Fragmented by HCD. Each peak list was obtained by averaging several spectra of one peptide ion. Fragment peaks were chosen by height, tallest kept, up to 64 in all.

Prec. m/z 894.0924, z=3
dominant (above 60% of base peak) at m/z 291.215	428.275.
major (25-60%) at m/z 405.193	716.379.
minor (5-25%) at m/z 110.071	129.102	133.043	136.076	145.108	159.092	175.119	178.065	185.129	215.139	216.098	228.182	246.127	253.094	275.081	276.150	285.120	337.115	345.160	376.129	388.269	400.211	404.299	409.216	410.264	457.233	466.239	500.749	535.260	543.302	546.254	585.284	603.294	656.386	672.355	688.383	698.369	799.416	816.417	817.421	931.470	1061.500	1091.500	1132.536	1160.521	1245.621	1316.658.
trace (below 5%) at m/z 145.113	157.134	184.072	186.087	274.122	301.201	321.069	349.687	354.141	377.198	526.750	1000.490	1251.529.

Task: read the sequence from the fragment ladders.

At charge 3+, a precursor m/z of 894.0924 gives a neutral mass of 2679.255 Da.

y ladder as read from the C-terminus, with water plus a proton (19.018) as the base:
y1 291.215: +272.197 = K(+144.10)
y2 428.275: +137.060 = H
y3 543.302: +115.027 = D
y4 656.386: +113.084 = L/I
y 816.417: +160.031 = a gap that may be C + G (this step gives no order)
y 1061.500: +245.083 = a gap that may be M + N (this step gives no order)
y 1132.536: +71.036 = A
y 1245.621: +113.085 = L/I
y 1316.658: +71.037 = A
What is left from the last y ion to MH+: 1363.60 = a gap (residues unknown)

Reading from the N-terminal end, the b series starts at a proton (1.007):
b1 276.150: +275.143 = M with the terminal +144.10
b2 405.193: +129.043 = E
b4 603.294: +198.101 = a gap that may be P + T (this step gives no order)
b5 716.379: +113.085 = L/I
b6 817.421: +101.042 = T
b7 931.470: +114.049 = N
b 1091.500: +160.030 = a gap that may be C + G (this step gives no order)
b 1251.529: +160.029 = a gap that may be C + G (this step gives no order)

The complement of y 1316.658 lies 113.08 from b 1251.529: L/I

Putting the steps together: [iTRAQ4plex]-ME(198.101 Da)LTN(160.030 Da)(160.029 Da)LALA(245.083 Da)(160.031 Da)LDHK[iTRAQ4plex]. This is not a full sequence. L = Leu or Ile.

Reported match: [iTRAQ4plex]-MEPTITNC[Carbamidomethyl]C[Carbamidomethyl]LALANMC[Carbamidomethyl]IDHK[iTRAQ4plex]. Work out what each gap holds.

The gap of 198.101 is PT, calculated 198.100.
The gap of 160.030 is C[Carbamidomethyl], calculated 160.031.
The gap of 160.029 is C[Carbamidomethyl], calculated 160.031.
The gap of 245.083 is NM, calculated 245.083.
The gap of 160.031 is C[Carbamidomethyl], calculated 160.031.
Its calculated mass is 2679.255 Da, and the precursor gives 2679.255.

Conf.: 0.99
Peak annotations: H immonium at 110.07, C(cam) immonium at 133.04, whole tag at 145.11, LA-CO internal at 157.13, LA internal at 185.13, AN internal at 186.09, TI internal at 215.14, TN internal at 216.10, C[Carbamidomethyl]L-CO internal at 246.13, DH internal at 253.09, C[Carbamidomethyl]L internal at 274.12, NC[Carbamidomethyl] internal at 275.08, b(1) at 276.15, y(1) at 291.22, C[Carbamidomethyl]C[Carbamidomethyl] internal at 321.07, C[Carbamidomethyl]LA internal at 345.16, TNC[Carbamidomethyl] internal at 376.13, a(2) at 377.20, b(2) at 405.19, y(2)-H2O at 410.26, y(2) at 428.28, y(3) at 543.30, b(4)-H2O at 585.28, b(4) at 603.29, y(4) at 656.39, a(5) at 688.38, b(5)-H2O at 698.37, b(5) at 716.38, b(6)-H2O at 799.42, y(5) at 816.42, b(6) at 817.42, b(7) at 931.47, y(7) at 1061.50, b(8) at 1091.50, y(8) at 1132.54, y(9) at 1245.62, b(9) at 1251.53, y(10) at 1316.66